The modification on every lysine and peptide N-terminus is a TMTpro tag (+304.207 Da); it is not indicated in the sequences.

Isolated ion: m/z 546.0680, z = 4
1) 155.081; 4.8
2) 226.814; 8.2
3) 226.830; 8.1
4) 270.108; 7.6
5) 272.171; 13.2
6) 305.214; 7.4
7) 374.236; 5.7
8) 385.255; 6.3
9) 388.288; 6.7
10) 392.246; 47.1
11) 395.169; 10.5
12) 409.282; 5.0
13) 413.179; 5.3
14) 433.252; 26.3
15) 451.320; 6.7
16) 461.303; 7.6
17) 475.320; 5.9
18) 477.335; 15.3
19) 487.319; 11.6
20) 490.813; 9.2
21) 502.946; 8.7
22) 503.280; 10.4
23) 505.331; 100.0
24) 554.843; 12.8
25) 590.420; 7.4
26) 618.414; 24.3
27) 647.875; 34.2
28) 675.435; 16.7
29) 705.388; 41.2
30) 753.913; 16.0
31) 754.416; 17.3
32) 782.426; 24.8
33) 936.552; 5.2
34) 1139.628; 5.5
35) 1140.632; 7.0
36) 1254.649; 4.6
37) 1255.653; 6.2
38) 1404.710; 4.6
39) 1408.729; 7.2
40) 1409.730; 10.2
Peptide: SLIGPDGEQYKLPR, 0.99
PTMs: only the fixed ones
Formula: C86[13C]14H163N21[15N]4O28
Calculated monoisotopic mass: 2180.2450 Da
Matched intensity: 76%
Cleavages seen: 11 of 13
Measured neutral mass: 2180.243 Da
Order taken from the database: G7-E8, P13-R14
Explained peaks:
- int. GP, 155.081
- int. GPD, 270.108
- y2, 272.171
- whole tag, 305.214
- y3, 385.255
- b1, 392.246
- y4++, 409.282
- a2, 477.335
- b2-H2O, 487.319
- y5++, 490.813
- y10+++, 502.946
- y10+++ M+1, 503.280
- b2, 505.331
- y6++, 554.843
- a3, 590.420
- b3, 618.414
- y8++, 647.875
- b4, 675.435
- y9++, 705.388
- y10++, 753.913
- y10++ M+1, 754.416
- y11++, 782.426

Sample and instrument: The digest was prepared with trypsin. The instrument was Orbitrap Fusion Lumos.